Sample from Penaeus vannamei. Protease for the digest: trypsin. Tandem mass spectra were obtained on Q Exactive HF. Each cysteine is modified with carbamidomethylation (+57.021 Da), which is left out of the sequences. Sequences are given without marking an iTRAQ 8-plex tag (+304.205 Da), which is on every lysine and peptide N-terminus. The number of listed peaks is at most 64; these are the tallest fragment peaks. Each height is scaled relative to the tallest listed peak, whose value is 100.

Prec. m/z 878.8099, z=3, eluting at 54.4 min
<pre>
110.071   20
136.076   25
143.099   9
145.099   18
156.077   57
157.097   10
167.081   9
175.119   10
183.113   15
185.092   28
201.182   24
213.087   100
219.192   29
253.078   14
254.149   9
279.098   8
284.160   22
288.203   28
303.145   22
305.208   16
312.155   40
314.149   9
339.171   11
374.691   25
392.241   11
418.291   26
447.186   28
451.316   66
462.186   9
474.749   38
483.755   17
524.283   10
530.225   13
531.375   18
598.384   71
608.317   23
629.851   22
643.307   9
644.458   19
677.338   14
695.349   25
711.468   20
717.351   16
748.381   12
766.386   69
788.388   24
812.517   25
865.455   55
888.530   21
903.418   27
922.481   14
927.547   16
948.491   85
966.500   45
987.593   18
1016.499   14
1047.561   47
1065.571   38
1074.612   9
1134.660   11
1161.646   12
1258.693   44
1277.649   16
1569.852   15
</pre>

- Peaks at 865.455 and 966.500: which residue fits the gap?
  The observed gap, 101.045, agrees with the residue mass of threonine (T), 101.048.

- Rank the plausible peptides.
  SSESAVTVPDVPSFDTLFK (99%)

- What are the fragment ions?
  internal PD (213.087), b7-18 (948.491), y2 (598.384), b5 (766.386), y1 (451.316), b6 (865.455), b8-18 (1047.561), b7 (966.500), y8 (1258.693), internal VPD (312.155), b8 (1065.571), internal PSFD (447.186), internal PS (185.092), b4 (695.349), y4 (812.517), b3 (608.317), internal VPS (284.160), y8^2+ (629.851), y3 (711.468), b10 (1277.649), y5 (927.547), y11 (1569.852), b4-18 (677.338), b5-18 (748.381), y7 (1161.646), b1 (392.241), internal PS-28 (157.097), internal PS-18 (167.081), y6 (1074.612), internal PDVPSF (643.307)

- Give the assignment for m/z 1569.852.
  Assignment for m/z 1569.852: y11, i.e. the last 11 residues (PDVPSFDTLFK), charge 1+.

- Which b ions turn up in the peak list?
  b1, b3, b4, b5, b6, b7, b8 and b10.

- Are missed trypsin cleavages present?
  None.